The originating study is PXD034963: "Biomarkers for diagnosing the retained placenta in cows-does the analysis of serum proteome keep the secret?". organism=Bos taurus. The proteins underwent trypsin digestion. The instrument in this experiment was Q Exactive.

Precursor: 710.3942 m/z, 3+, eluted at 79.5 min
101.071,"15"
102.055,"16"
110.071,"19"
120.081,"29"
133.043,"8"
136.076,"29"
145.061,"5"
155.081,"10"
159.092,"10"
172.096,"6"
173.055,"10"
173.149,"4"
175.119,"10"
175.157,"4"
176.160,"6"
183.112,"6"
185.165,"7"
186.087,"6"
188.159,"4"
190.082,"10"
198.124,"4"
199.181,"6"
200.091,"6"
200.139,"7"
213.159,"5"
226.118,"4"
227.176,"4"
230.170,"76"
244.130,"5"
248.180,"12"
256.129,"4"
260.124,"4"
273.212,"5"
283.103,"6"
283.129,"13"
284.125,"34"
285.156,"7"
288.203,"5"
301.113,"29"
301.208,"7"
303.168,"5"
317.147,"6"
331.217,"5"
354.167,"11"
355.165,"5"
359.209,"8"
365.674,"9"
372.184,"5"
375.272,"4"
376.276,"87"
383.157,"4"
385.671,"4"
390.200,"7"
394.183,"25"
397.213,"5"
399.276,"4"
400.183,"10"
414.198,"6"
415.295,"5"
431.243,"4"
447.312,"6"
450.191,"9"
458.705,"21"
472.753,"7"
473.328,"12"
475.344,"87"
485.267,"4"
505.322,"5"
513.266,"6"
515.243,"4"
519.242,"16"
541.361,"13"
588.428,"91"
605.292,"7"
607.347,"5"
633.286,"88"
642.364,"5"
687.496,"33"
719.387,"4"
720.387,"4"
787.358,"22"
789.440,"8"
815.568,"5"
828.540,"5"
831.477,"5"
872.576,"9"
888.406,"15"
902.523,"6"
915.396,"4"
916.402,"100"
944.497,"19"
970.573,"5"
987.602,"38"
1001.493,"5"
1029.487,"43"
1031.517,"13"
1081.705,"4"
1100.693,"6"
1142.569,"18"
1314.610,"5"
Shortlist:
- (tmt)-C(cam)ENPGELLN(deam)GQVIVK(tmt) | near certain, 99%
PTMs: a TMT 6/10/11-plex tag on the N-terminus, carbamidomethylation on C1, deamidation on N9 and a TMT 6/10/11-plex tag on K15
Formula: C87[13C]8H159N21[15N]2O29S
Bond coverage: 13 of 14
Protein match: C4b-binding protein alpha chain (C4BPA, Q28065)
Measured neutral mass: 2128.161 Da
Residues whose order the peaks leave open: P4-G5
Identified fragments:
101.071  immonium Q
102.055  immonium E
133.043  immonium C(cam)
145.061  int. N(deam)G-CO
155.081  int. PG
173.055  int. N(deam)G
185.165  int. VI-CO
186.087  int. GQ
199.181  int. LL-CO
213.159  int. VI
227.176  int. LL
230.170  intact tag
284.125  int. PGE
285.156  int. GQV
301.113  int. N(deam)GQ
376.276  y(1)
390.200  b(1)
400.183  int. N(deam)GQV
414.198  int. LN(deam)GQ
475.344  y(2)
519.242  b(2)
588.428  y(3)
605.292  a(3)
633.286  b(3)
687.496  y(4)
787.358  b(5)
872.576  y(6)
888.406  a(6)
916.402  b(6)
970.573  y(7)-NH3
987.602  y(7)
1001.493  a(7)
1029.487  b(7)
1100.693  y(8)
1142.569  b(8)
1314.610  b(10)